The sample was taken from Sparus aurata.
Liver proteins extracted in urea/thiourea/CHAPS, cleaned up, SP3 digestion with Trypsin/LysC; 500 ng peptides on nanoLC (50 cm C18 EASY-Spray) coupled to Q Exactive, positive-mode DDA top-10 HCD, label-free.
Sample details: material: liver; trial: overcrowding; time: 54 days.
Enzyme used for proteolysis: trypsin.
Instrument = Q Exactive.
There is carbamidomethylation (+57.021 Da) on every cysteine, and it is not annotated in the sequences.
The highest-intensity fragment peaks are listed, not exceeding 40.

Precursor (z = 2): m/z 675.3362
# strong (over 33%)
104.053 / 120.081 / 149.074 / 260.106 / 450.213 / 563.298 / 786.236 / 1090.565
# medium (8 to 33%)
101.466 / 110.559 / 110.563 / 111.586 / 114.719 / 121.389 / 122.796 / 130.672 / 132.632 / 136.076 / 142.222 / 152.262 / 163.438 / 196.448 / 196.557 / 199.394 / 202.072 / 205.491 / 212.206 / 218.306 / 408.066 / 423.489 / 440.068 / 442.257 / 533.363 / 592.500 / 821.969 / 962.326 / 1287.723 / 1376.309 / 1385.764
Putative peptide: MQNSNVLISGMR
ID confidence: good
Mods: none | Formula: C54H96N18O18S2 | Calculated monoisotopic mass: 1348.6591 Da | Precursor error: -1.0 ppm | Intensity explained: 25% | Bonds covered: 3 of 11 | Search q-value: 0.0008 | Protein match: E1 ubiquitin-activating enzyme (uba1, A0A671UQN0) | Location: 103-114 | Protein's organism: Sparus aurata | Precursor neutral mass: 1348.658 Da | Residues whose order the peaks leave open: M1-Q2, N3-L7, S9-R12
Interpreted peaks:
104.053 → imm(M)
260.106 → b2+
450.213 → y4+
563.298 → y5+
1090.565 → y10+